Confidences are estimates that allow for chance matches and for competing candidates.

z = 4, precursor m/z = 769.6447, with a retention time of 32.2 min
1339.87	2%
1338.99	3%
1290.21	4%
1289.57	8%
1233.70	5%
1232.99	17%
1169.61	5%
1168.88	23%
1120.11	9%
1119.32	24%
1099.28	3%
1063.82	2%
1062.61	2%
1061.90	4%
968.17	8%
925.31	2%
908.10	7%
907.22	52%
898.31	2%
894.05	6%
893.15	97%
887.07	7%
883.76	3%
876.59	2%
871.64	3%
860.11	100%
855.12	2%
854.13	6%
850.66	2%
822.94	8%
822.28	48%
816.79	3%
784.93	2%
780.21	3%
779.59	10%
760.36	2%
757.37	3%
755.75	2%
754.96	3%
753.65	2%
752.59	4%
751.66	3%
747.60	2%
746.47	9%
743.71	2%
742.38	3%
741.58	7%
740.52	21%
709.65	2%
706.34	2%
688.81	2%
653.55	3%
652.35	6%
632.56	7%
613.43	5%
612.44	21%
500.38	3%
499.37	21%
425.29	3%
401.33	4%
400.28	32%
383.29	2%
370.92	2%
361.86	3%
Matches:
1) GPIAFDALREPDRESSAPPDDVQLVPGAR (confidence 90%)
Precursor error: +2.5 ppm; Cleavages seen: 8 of 28; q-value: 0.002; Measured neutral mass: 3074.550 Da
Ions assigned: 400.28 (y4) | 401.33 (y4 13C) | 499.37 (y5) | 500.38 (y5 13C) | 612.44 (y6) | 613.43 (y6 13C) | 632.56 (y12^2) | 740.52 (y7) | 741.58 (y7 13C) | 754.96 (y15^2) | 779.59 (b22^3) | 822.28 (b23^3) | 860.11 (b24^3) | 871.64 (b16^2) | 893.15 (b25^3) | 907.22 (b17^2) | 1119.32 (b21^2) | 1168.88 (b22^2) | 1232.99 (b23^2) | 1338.99 (b25^2)

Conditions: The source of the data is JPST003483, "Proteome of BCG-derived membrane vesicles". Sample origin: Mycobacterium tuberculosis variant bovis BCG. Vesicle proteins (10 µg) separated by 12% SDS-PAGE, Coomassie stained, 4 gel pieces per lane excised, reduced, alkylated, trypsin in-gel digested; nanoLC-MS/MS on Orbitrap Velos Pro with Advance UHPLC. The sample: strain: BCG; material: membrane vesicles; extract: SDS-PAGE in-gel tryptic digest. Proteins were subjected to digestion with trypsin. The instrument used was LTQ Orbitrap Velos Pro. Expect fragment mass errors of up to 0.5 m/z.